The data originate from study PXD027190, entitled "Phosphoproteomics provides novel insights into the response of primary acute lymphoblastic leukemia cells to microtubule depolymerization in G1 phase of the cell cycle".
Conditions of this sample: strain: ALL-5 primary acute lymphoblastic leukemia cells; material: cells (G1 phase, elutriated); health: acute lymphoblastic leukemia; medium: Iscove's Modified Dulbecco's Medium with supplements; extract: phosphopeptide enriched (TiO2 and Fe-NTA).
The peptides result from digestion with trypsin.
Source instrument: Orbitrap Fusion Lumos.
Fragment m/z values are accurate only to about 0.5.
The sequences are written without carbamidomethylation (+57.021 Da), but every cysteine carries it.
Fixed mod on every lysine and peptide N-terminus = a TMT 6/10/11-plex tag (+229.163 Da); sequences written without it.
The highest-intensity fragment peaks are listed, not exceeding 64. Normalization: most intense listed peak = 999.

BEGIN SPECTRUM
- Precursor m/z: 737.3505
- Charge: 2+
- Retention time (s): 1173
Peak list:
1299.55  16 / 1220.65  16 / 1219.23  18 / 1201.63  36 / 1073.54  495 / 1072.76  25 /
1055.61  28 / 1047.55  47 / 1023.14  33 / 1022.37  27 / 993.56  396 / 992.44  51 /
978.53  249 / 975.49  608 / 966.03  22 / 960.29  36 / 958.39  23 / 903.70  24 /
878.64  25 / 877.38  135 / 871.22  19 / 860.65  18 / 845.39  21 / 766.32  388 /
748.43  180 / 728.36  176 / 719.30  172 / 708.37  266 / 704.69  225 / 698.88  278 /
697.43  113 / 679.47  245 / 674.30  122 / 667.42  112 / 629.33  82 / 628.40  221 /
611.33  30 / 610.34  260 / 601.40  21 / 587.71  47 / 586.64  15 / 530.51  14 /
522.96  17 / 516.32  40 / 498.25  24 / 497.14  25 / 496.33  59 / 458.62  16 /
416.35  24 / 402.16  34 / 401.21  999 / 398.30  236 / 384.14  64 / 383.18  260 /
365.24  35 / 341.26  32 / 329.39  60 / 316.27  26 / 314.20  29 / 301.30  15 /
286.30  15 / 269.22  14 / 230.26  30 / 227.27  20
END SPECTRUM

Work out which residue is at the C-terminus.
Arginine, written R.

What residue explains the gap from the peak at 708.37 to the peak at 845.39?
For a gap of 137.02, the match is histidine (H), with residue mass 137.06.

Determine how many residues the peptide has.
A total of 10 residues.

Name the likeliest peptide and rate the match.
VS[+79.9663]PDHLDPER (prob. 0.99)

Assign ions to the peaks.
301.30 a1, 329.39 b1, 383.18 y3-H2O, 384.14 y3-H2O iso1, 398.30 b2-H3PO4, 401.21 y3, 402.16 y3 iso1, 496.33 b2, 497.14 b2 iso1, 516.32 y4, 601.40 b9-H3PO4++, 610.34 b4-H3PO4, 629.33 y5, 708.37 b4, 728.36 precursor-H2O++, 748.43 y6-H2O, 766.32 y6, 845.39 b5, 860.65 b6-H3PO4, 958.39 b6, 975.49 b7-H3PO4, 978.53 y8, 1047.55 y9-H3PO4, 1055.61 b7-H2O, 1072.76 b8-H3PO4, 1073.54 b7, 1201.63 b9-H3PO4, 1299.55 b9

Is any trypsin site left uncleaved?
None.

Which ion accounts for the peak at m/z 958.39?
The signal at m/z 958.39 corresponds to b6, namely the first 6 residues (VSPDHL), charge 1+.